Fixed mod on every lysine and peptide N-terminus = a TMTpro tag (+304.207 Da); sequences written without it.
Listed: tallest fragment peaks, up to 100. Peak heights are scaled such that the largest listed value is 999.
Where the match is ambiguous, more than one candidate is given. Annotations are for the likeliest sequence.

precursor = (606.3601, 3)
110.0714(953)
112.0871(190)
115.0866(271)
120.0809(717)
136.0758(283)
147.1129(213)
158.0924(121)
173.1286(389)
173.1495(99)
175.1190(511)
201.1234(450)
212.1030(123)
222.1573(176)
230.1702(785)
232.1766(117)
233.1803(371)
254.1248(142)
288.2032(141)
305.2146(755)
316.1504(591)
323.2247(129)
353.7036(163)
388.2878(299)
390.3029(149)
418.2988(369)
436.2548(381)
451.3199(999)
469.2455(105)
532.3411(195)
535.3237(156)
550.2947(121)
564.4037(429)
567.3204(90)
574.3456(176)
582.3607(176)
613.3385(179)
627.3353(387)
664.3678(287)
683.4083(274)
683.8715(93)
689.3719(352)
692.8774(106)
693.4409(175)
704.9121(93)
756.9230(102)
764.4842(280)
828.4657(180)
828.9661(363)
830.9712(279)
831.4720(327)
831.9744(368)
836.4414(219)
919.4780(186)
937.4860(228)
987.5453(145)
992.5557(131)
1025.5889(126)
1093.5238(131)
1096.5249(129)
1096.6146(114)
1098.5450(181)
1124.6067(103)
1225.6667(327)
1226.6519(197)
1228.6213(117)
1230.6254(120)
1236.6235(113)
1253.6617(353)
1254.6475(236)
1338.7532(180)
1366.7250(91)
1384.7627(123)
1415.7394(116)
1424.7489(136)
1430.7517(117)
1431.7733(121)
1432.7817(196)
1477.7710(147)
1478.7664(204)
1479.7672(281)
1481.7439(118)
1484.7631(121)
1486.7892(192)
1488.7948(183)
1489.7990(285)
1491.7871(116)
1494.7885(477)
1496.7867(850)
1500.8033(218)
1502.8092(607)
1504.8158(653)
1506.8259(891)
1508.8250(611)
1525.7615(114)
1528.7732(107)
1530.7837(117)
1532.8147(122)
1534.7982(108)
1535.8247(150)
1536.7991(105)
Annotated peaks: 451.32 y1 | 564.40 y2 | 693.44 y3 | 764.48 y4 | 436.25 b1 | 550.29 b2 | 353.70 b3 2+ | 1124.61 b7 | 1253.66 b8 | 627.34 b8 2+ | 683.87 b9 2+ | 689.37 b3-NH3 | 836.44 b4-NH3 | 937.49 b5-NH3 | 469.25 b5-NH3 2+ | 1236.62 b8-NH3 | 1225.67 a8 | 112.09 imm R-NH3 | 120.08 imm F | 305.21 cleaved tag
Proposed sequence: MNRFTVAELK
Match confidence: 99%
Other candidates: none
Calculated mass: 1816.0526 Da | Matched intensity: 25% | Neutral mass: 1816.058 Da

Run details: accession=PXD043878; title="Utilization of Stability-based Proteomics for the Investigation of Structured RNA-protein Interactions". Source species: Homo sapiens. Experimental condition: strain: LNCaP; material: nuclear lysate. Proteins were cut into peptides with trypsin. Data were collected with HCD fragmentation on Orbitrap Exploris 480.